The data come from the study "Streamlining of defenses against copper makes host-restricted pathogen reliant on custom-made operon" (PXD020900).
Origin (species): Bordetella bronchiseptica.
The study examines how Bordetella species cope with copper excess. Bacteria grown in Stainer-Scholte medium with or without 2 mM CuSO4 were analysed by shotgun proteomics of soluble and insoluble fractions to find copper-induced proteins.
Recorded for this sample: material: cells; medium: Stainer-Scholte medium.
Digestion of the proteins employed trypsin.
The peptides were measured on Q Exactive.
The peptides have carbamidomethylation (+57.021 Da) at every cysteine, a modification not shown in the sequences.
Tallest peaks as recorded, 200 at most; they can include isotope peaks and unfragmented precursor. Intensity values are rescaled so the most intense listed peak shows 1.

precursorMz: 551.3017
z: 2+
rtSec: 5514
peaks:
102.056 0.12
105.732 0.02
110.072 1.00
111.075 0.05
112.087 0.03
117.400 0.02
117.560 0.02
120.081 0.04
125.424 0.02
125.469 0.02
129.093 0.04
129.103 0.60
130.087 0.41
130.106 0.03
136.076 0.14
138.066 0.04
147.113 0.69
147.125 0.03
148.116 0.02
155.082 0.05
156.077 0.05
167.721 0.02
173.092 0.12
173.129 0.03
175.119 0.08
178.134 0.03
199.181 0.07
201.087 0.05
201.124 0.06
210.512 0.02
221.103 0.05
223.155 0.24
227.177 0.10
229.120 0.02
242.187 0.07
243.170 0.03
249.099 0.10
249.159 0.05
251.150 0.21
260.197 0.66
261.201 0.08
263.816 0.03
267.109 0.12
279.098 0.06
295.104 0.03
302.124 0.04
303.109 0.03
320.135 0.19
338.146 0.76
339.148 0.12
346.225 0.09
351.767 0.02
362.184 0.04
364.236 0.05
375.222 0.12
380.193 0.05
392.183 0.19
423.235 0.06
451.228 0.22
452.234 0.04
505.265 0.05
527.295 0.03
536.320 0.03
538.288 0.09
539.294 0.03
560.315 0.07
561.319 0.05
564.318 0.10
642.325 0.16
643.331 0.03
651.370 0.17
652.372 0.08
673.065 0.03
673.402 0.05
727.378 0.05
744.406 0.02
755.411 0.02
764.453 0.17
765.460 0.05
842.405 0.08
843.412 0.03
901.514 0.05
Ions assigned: 102.056 (Imm-E), 110.072 (Imm-H), 111.075 (Imm-H isotope), 129.103 (y1-H2O), 130.087 (y1-NH3), 130.106 (y1-H2O isotope), 136.076 (Imm-Y), 147.113 (y1), 148.116 (y1 isotope), 173.092 (a2), 199.181 (internal IL-CO), 201.087 (b2), 201.124 (internal DL-CO), 223.155 (internal HI-CO), 227.177 (internal IL), 229.120 (internal DL), 242.187 (y2-H2O), 243.170 (y2-NH3), 249.099 (internal EH-H2O), 251.150 (internal HI), 260.197 (y2), 261.201 (y2 isotope), 267.109 (internal EH), 279.098 (internal YD), 320.135 (b3-H2O), 338.146 (b3), 339.148 (b3 isotope), 362.184 (internal EHI-H2O), 364.236 (internal HIL), 375.222 (y3), 380.193 (internal EHI), 392.183 (internal LYD), 423.235 (a4), 451.228 (b4), 452.234 (b4 isotope), 505.265 (internal ILYD), 527.295 (internal HILY), 536.320 (a5), 538.288 (y4), 539.294 (y4 isotope), 564.318 (b5), 651.370 (y5), 652.372 (y5 isotope), 727.378 (b6), 764.453 (y6), 765.460 (y6 isotope), 842.405 (b7), 843.412 (b7 isotope), 901.514 (y7)
What it could be:
#1 AEHILYDLK | high
PTMs: none | Elemental formula: C51H80N12O15 | Bonds covered: 7 of 8 | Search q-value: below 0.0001 | Source protein: Nucleotide sugar dehydrogenase (L490_2740, A0ABR4RJ97) | Taxon: Bordetella bronchiseptica | Residues whose order the peaks leave open: A1-E2